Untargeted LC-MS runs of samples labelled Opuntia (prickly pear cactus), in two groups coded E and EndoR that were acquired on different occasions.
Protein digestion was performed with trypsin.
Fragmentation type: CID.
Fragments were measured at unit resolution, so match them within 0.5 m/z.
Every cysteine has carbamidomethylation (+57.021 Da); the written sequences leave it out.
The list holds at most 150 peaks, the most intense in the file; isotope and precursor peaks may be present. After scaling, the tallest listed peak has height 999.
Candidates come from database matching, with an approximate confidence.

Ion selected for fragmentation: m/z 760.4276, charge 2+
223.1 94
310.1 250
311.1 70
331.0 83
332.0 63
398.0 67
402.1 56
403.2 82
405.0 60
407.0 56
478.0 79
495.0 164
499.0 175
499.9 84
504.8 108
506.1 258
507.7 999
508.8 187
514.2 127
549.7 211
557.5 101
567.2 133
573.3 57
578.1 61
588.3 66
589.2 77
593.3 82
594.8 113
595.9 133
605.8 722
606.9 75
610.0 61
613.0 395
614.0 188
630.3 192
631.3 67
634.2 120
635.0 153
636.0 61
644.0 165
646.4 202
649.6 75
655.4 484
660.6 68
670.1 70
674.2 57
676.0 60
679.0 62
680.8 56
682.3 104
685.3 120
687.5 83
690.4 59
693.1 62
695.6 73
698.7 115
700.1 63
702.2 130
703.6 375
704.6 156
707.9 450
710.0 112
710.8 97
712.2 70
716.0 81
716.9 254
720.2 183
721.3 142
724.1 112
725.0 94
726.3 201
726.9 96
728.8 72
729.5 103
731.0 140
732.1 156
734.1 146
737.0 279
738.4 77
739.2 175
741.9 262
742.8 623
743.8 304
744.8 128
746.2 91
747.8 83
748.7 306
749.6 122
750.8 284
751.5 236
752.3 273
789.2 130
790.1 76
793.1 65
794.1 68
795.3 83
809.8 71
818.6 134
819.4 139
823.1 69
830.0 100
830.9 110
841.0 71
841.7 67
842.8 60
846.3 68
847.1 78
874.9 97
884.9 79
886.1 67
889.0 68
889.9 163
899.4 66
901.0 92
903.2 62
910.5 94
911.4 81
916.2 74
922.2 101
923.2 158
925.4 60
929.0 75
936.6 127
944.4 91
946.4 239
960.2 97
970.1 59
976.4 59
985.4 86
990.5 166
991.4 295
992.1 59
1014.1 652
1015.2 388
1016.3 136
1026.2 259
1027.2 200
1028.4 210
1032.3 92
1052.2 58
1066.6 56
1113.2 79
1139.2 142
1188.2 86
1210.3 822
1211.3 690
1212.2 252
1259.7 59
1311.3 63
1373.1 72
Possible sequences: {"IPVPVPQSPLSGSNK": 0.99}
Chemical formula: C68H114N18O21; Theoretical neutral mass: 1518.8406 Da; Precursor mass error: +0.0 ppm; Intensity explained: 30%; Bonds covered: 10 of 14; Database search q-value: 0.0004
Peak labels: b3 310.1, y3-NH3 331.0, y4 405.0, b4 407.0, b5 506.1, y10²⁺ 507.7, y12²⁺ 605.8, y13²⁺ 655.4, y7 702.2, y14²⁺ 703.6, prec-H2O²⁺ 751.5, y8 789.2, y8 iso1 790.1, y9-H2O 899.4, y10 1014.1, y10 iso1 1015.2, b10 1028.4, y12 1210.3, y12 iso1 1211.3, b13 1259.7